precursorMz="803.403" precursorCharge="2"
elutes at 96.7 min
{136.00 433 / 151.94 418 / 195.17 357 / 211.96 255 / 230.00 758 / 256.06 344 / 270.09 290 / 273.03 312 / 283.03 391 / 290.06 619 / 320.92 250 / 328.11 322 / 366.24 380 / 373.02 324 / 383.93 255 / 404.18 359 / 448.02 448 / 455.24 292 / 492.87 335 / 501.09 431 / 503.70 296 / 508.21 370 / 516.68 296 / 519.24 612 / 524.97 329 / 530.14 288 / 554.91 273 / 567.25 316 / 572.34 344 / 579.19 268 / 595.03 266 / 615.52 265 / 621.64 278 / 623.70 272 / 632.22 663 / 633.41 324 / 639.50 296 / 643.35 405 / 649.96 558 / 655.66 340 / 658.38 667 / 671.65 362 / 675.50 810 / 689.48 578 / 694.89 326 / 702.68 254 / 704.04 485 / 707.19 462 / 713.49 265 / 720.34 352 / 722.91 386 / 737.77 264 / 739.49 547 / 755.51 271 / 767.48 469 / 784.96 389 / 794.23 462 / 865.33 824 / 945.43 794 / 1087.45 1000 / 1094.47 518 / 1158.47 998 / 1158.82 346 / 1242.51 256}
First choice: TGAAM[Oxidation]AAAELALAGM[Oxidation]PK - fairly confident
Share of listed intensity explained: 27%
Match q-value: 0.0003
Protein match: Protein translocase subunit SecA (secA, Q0K6N3)
Position in protein: 886-902
Protein's organism: Cupriavidus necator
Order not fixed by the main ion series: T1-A3, A4-M5, E9-A11, A13-K17
Annotation: 211.96 -> b3-H2O; 230.00 -> b3; 283.03 -> b4-H2O; 448.02 -> b5 or y4; 501.09 -> b6-H2O or y5-H2O; 519.24 -> y5; 632.22 -> y6; 633.41 -> y6+i; 794.23 -> p-H2O^2; 945.43 -> y9; 1087.45 -> y11; 1158.47 -> y12

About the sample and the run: The sample was prepared from Cupriavidus necator H16. The sample was digested using trypsin. Analysis was carried out on Orbitrap Fusion Lumos. Fragments were measured at unit resolution, so match them within 0.5 m/z.